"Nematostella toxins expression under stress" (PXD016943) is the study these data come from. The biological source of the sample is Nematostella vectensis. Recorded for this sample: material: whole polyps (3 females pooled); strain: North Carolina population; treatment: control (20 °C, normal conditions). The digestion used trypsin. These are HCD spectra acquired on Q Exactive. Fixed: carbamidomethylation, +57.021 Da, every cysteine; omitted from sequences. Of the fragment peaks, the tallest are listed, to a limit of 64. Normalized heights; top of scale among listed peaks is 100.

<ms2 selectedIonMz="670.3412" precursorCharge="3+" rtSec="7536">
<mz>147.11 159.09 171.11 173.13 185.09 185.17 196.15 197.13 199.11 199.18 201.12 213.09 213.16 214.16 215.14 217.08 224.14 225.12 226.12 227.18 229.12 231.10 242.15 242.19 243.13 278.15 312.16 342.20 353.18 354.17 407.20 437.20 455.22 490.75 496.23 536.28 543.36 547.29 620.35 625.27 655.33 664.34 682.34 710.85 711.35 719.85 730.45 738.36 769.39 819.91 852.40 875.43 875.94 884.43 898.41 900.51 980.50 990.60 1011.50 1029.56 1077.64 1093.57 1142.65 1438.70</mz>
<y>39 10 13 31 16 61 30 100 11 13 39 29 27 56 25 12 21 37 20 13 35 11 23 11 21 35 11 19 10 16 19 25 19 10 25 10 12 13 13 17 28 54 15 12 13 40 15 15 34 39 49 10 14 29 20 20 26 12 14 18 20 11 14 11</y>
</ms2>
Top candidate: QLETVESELKNLESMMK (99%)
Modifications: none
Molecular formula: C84H145N21O31S2
Precursor error: +8.0 ppm
Intensity explained: 65%
Cleavages seen: 13 of 16
From protein: Oligomycin sensitivity conferral protein (NEMVEDRAFT_v1g94346, A7RV43)
Residues: 53-69
Measured neutral mass: 2008.002 Da
Peak labels:
y1 147.11
int(TV-CO) 173.13
int(TV) 201.12
int(ET-H2O) 213.09
a2 214.16
int(LE-CO) 215.14
int(ES) 217.08
b2-H2O 224.14
b2-NH3 225.12
int(VE) 229.12
int(ET) 231.10
b2 242.15
int(LK) 242.19
int(LE) 243.13
y2 278.15
b3-H2O 353.18
b3-NH3 354.17
b4-NH3 455.22
y8^2+ 490.75
y4 496.23
y9^2+ 547.29
y5 625.27
y11^2+ 655.33
precursor-H2O^3+ 664.34
b6-H2O 682.34
y12-H2O^2+ 710.85
y12-H2O^2+ isotope 711.35
y12^2+ 719.85
y6 738.36
y13^2+ 769.39
y14^2+ 819.91
y7 852.40
y15-H2O^2+ 875.43
y15-H2O^2+ isotope 875.94
y15^2+ 884.43
b8-H2O 898.41
y8 980.50
b9-H2O 1011.50
y9 1093.57
y12 1438.70